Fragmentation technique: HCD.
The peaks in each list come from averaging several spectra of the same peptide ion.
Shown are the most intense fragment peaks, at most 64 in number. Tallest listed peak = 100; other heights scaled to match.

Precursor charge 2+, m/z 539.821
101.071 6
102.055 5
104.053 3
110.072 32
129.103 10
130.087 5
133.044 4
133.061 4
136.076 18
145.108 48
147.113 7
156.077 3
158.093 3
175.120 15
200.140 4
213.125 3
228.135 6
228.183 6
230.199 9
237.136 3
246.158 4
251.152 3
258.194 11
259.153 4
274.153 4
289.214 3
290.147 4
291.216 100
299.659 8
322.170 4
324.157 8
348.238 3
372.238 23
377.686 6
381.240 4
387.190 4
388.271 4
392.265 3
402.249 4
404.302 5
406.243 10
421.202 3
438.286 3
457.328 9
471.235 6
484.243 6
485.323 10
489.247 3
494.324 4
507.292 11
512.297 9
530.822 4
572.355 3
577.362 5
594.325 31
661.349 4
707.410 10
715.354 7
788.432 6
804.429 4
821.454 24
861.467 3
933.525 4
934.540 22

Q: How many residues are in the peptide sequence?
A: Its length is 7 residues.

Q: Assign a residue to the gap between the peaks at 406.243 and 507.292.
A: The interval measures 101.049 and matches threonine (T), residue mass 101.048.

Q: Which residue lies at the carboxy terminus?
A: Residue: lysine (K).

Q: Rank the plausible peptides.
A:
  [iTRAQ4plex]-INISTDK[iTRAQ4plex] (99%)

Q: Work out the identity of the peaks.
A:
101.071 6 none
102.055 5 none
104.053 3 none
110.072 32 none
129.103 10 none
130.087 5 none
133.044 4 none
133.061 4 none
136.076 18 none
145.108 48 tag ion
147.113 7 none
156.077 3 none
158.093 3 none
175.120 15 none
200.140 4 NI-CO internal
213.125 3 none
228.135 6 NI internal
228.183 6 none
230.199 9 a1
237.136 3 none
246.158 4 none
251.152 3 none
258.194 11 b1
259.153 4 none
274.153 4 none
289.214 3 none
290.147 4 none
291.216 100 y1
299.659 8 none
322.170 4 none
324.157 8 none
348.238 3 none
372.238 23 b2
377.686 6 none
381.240 4 none
387.190 4 none
388.271 4 none
392.265 3 none
402.249 4 none
404.302 5 none
406.243 10 y2
421.202 3 none
438.286 3 none
457.328 9 a3
471.235 6 none
484.243 6 none
485.323 10 b3
489.247 3 none
494.324 4 none
507.292 11 y3
512.297 9 none
530.822 4 p-H2O++
572.355 3 b4
577.362 5 none
594.325 31 y4
661.349 4 none
707.410 10 y5
715.354 7 none
788.432 6 b6
804.429 4 y6-NH3
821.454 24 y6
861.467 3 none
933.525 4 none
934.540 22 none

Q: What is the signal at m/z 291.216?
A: It is y1 at m/z 291.216: the last residue (K), charge 1+.

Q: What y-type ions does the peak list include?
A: y1, y2, y3, y4, y5 and y6.

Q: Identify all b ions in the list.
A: b1, b2, b3, b4 and b6.